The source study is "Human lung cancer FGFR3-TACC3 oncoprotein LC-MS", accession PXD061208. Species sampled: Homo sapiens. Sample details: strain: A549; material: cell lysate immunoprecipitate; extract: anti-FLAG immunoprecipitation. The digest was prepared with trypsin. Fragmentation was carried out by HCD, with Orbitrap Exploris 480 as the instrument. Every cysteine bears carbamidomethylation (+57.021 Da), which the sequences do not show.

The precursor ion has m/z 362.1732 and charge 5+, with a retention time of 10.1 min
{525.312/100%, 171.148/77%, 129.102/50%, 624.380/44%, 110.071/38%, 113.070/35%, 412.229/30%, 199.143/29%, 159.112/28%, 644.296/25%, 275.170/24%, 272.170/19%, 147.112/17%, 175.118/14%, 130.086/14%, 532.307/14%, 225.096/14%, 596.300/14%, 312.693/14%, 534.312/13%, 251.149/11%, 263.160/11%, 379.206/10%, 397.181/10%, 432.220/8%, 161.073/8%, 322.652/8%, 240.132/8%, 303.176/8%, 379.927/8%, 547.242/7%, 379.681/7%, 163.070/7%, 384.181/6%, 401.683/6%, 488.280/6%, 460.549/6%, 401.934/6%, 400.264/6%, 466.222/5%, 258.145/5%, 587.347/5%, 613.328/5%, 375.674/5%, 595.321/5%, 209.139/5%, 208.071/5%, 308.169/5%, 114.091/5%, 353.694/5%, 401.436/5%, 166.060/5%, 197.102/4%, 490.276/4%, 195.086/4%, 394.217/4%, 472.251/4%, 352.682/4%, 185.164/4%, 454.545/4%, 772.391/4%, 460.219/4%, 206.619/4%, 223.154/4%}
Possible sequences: {"SVSHGSNHTQKPDEQR": "fairly confident, 90%"}
Modifications: none
Elemental formula: C72H115N27O28
Error: -6.0 ppm
Backbone bonds with an ion: 7 of 15
Taxon: Homo sapiens
Peak identities:
Imm-H: 110.071
a2: 159.112
y5: 644.296
y1: 175.118
y3: 432.220
y5^2+: 322.652
y2: 303.176
y4: 547.242
y12^3+: 466.222
y6: 772.391